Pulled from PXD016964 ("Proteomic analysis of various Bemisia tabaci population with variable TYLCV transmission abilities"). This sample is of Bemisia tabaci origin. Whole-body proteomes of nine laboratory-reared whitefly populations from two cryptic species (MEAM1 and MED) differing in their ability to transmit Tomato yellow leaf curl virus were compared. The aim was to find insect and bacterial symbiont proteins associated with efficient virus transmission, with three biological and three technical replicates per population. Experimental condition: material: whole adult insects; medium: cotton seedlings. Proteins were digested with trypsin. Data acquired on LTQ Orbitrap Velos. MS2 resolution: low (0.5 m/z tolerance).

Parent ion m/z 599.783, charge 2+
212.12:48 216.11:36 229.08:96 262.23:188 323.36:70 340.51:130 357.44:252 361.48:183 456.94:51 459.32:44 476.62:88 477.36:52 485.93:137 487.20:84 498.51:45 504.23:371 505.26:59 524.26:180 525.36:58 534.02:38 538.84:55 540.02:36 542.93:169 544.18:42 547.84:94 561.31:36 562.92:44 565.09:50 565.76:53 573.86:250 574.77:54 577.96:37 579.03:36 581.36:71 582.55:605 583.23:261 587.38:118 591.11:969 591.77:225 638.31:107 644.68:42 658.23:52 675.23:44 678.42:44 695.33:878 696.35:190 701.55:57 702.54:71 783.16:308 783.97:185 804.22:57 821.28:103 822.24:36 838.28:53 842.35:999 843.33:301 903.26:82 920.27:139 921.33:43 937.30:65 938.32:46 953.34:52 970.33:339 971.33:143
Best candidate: NNQFGNYVSR
Estimated probability: 0.99
Monoisotopic mass: 1197.5527 Da; Matched intensity: 61%; Bonds covered: 8 of 9
Annotated peaks: 262.23 is y2, 524.26 is y4, 638.31 is y5, 695.33 is y6, 842.35 is y7, 970.33 is y8, 485.93 is y8 2+, 542.93 is y9 2+, 229.08 is b2, 504.23 is b4, 561.31 is b5, 675.23 is b6, 838.28 is b7, 937.30 is b8, 953.34 is y8-NH3, 212.12 is b2-NH3, 487.20 is b4-NH3, 544.18 is b5-NH3, 658.23 is b6-NH3, 821.28 is b7-NH3, 920.27 is b8-NH3, 591.11 is parent-H2O 2+, 505.26 is b4 isotope, 525.36 is y4 isotope, 696.35 is y6 isotope, 822.24 is b7-NH3 isotope, 843.33 is y7 isotope, 921.33 is b8-NH3 isotope, 938.32 is b8 isotope, 971.33 is y8 isotope